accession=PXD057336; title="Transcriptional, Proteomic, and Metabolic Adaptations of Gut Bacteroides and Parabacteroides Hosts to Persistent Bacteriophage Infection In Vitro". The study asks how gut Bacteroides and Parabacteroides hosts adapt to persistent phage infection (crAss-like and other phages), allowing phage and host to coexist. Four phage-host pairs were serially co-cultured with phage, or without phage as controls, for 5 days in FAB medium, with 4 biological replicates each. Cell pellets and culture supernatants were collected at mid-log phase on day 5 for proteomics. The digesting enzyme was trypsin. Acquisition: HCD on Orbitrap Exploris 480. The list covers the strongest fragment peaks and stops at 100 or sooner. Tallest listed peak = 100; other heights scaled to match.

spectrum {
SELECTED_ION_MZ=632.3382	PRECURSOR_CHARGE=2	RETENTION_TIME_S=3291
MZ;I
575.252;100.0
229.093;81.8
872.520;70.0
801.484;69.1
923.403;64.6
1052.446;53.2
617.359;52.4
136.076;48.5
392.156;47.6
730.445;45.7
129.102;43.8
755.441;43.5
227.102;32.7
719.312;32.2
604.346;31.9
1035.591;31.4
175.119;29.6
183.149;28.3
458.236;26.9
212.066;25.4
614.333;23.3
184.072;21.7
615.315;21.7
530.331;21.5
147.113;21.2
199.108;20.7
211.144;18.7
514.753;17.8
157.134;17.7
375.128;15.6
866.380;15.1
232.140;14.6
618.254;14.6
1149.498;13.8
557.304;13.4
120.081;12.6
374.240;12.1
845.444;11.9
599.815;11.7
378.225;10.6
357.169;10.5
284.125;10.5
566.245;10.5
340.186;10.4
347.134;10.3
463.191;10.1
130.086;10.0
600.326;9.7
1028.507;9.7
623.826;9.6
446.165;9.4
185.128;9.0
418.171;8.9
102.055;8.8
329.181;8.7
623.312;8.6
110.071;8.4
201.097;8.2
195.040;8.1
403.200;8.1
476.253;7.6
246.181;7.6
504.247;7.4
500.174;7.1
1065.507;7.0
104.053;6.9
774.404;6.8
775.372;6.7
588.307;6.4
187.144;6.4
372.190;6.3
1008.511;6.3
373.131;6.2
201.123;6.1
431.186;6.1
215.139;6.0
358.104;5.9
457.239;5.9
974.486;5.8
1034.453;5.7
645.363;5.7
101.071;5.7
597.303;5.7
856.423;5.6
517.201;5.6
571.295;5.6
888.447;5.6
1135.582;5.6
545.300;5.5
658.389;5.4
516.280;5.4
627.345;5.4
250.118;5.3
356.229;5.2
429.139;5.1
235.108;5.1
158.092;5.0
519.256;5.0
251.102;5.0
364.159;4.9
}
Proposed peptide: NNYAALSGVQVK (99%)
Mods: none
Chemical formula: C55H90N16O18
Calculated monoisotopic mass: 1262.6619 Da
Error: -0.0 ppm
Bond coverage: 9 of 11
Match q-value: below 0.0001
Neutral mass: 1262.662 Da
Peak identities:
| m/z | ion |
|---|---|
| 229.093 | b_2 |
| 872.520 | y_9 |
| 801.484 | y_8 |
| 617.359 | y_6 |
| 136.076 | imm(Y) |
| 392.156 | b_3 |
| 730.445 | y_7 |
| 129.102 | y_1-H2O |
| 1035.591 | y_10 |
| 212.066 | b_2-NH3 |
| 530.331 | y_5 |
| 147.113 | y_1 |
| 375.128 | b_3-NH3 |
| 374.240 | y_3 |
| 463.191 | b_4 |
| 130.086 | y_1-NH3 |
| 623.826 | p-NH3++ |
| 446.165 | b_4-NH3 |
| 329.181 | int(ALSG) |
| 201.097 | a_2 |
| 246.181 | y_2 |
| 372.190 | int(SGVQ) |
| 101.071 | imm(Q) |
| 517.201 | b_5-NH3 |
| 356.229 | y_3-H2O |
| 364.159 | a_3 |